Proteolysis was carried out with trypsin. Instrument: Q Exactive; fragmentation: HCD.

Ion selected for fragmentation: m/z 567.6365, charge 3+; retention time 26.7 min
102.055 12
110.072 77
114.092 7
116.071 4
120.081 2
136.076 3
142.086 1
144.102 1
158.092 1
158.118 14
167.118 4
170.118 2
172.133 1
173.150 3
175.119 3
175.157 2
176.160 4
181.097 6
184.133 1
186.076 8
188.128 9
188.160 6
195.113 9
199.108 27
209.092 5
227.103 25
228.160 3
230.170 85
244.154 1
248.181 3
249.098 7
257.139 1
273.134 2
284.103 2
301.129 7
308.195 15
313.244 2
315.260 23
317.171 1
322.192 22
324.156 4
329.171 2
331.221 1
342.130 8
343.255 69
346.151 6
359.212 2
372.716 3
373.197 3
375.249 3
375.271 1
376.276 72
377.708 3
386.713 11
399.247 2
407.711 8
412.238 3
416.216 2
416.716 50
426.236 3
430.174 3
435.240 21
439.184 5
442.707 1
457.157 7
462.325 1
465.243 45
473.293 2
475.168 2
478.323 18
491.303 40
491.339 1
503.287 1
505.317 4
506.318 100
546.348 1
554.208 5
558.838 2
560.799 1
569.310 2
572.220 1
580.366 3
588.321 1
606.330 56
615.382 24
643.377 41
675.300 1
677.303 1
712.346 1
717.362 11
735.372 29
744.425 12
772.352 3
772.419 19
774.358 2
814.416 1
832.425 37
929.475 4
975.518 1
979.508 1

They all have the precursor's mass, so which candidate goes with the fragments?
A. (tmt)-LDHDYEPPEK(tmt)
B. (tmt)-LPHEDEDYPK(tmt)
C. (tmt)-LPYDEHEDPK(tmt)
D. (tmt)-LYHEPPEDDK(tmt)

Option D. Per candidate, the matched b and y ions number 3 for A, 2 for B, 2 for C and 15 for D.

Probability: 99%
Fragment ions: 102.055 -> immonium E, 110.072 -> immonium H, 136.076 -> immonium Y, 167.118 -> int. PP-CO, 195.113 -> int. PP, 199.108 -> int. EP-CO, 209.092 -> int. EP-H2O, 227.103 -> int. EP, 230.170 -> tag ion, 273.134 -> int. YH-CO, 301.129 -> int. YH, 315.260 -> a1, 322.192 -> b3^2, 324.156 -> int. EPP, 342.130 -> int. PED, 343.255 -> b1, 376.276 -> y1, 377.708 -> b4-H2O^2, 386.713 -> b4^2, 407.711 -> y5-H2O^2, 416.716 -> y5^2, 426.236 -> b5-H2O^2, 430.174 -> int. YHE, 435.240 -> b5^2, 439.184 -> int. PPED, 457.157 -> int. PEDD, 465.243 -> y6^2, 473.293 -> y2-H2O, 478.323 -> a2, 491.303 -> y2, 506.318 -> b2, 554.208 -> int. PPEDD, 588.321 -> y3-H2O, 606.330 -> y3, 615.382 -> a3, 643.377 -> b3, 717.362 -> y4-H2O, 735.372 -> y4, 744.425 -> a4, 772.419 -> b4, 814.416 -> y5-H2O, 832.425 -> y5, 929.475 -> y6